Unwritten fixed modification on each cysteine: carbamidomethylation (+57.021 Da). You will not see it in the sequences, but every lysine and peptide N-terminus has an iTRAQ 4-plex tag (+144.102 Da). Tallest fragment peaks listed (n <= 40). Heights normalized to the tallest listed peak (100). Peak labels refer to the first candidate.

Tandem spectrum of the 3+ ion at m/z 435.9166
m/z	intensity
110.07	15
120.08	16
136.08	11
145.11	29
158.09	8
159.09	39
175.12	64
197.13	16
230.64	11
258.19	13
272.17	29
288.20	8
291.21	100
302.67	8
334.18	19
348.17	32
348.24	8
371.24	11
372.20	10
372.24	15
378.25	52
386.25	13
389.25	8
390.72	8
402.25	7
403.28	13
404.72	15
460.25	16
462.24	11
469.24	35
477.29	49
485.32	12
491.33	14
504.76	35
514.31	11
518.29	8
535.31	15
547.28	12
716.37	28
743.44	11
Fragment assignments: {"tag ion": 145.11, "W immonium": 159.09, "y2-NH3 2+": 230.64, "b1": 258.19, "y1": 291.21, "b2": 386.25, "y2": 477.29, "b3": 514.31, "b5": 716.37}
Candidate peptides:
1) LQQSDIWK (prob. 0.99)
Mods: only the fixed ones
Chemical formula: C54[13C]6H96N14[15N]2O16
Mass error: -4.0 ppm
Bonds covered: 6 of 7
Taxon: Mus musculus
Precursor neutral mass: 1304.728 Da
Residues whose order the peaks leave open: S4-D5

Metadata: The origin of the sample is Mus musculus. Experimental condition: material: sperm; itraq mix: Cmtm4 knockout and wild type. Enzymatic digestion was performed using trypsin. Instrument for these spectra: Q Exactive.